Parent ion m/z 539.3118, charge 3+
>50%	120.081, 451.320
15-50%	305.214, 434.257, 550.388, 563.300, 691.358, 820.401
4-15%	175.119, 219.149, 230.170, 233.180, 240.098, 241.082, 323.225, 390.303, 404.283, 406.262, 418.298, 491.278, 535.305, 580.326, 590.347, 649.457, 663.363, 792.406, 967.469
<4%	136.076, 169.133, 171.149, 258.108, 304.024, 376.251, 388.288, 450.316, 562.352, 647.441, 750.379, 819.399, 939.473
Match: (tmtpro)-EEQEFVVK(tmtpro), probability 99%
Modified residues: a TMTpro tag on the N-terminus and a TMTpro tag on K8
Molecular formula: C61[13C]14H120N12[15N]4O22
Intensity explained: 77%
Bond coverage: 7 of 7
Neutral mass: 1614.914 Da
Ion assignments: 120.081 imm F | 451.320 y1 | 820.401 b4 | 550.388 y2 | 691.358 b3 | 434.257 b1 | 563.300 b2 | 305.214 intact tag | 792.406 a4 | 649.457 y3 | 967.469 b5 | 663.363 a3 | 406.262 a1 | 535.305 a2 | 240.098 internal EQ-H2O | 939.473 a5 | 258.108 internal EQ

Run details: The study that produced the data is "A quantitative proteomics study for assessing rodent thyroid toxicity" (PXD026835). The sample was prepared from Rattus norvegicus. Protease for the digest: trypsin. Tandem mass spectra were obtained on Q Exactive HF by means of HCD fragmentation.